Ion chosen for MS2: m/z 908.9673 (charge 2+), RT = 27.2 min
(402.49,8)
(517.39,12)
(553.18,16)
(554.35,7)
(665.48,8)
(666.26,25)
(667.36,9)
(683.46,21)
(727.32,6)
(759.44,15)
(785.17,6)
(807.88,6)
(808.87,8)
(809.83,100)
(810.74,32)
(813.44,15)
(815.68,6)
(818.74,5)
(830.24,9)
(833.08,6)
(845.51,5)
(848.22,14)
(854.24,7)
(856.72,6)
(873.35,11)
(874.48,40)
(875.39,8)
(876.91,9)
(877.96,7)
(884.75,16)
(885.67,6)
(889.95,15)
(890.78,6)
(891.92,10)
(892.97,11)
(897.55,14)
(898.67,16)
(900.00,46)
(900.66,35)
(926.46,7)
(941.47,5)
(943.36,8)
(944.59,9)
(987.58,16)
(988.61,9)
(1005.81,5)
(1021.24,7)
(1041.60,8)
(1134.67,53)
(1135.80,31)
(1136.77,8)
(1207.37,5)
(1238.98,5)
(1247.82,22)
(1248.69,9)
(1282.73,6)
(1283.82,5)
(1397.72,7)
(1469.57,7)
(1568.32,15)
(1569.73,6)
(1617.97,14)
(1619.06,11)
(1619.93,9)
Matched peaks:
402.49 → y4
517.39 → y5 +D
759.44 → y7 +EI
874.48 → y8 +D
987.58 → y9 +I
1134.67 → y10 +F
1247.82 → y11 +I
1617.97 → y14 +PC[+57.0215]I
809.83 → y14++
683.46 → b6
665.48 → b6-H2O
813.44 → b7-NH3
926.46 → b8-NH3
1041.60 → b9-NH3
1282.73 → b11-H2O
1397.72 → b12-H2O
900.00 → precursor-H2O++
875.39 → y8 13C
988.61 → y9 13C
1135.80 → y10 13C
1248.69 → y11 13C
1619.06 → y14 13C
Best match: QAPC[+57.0215]IIFIDEIDAVGR, probability 0.99
Precursor mass error: +0.6 ppm
Share of listed intensity explained: 52%
Bond coverage: 8 of 15
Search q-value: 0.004
Measured neutral mass: 1815.920 Da
Stretches of unproven order: Q1-A2, P3-I5, E10-I11, A13-R16

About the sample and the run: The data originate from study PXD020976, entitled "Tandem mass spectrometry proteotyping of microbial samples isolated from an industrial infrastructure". The proteins underwent trypsin digestion. MS used: LTQ Orbitrap. Expect fragment mass errors of up to 0.5 m/z.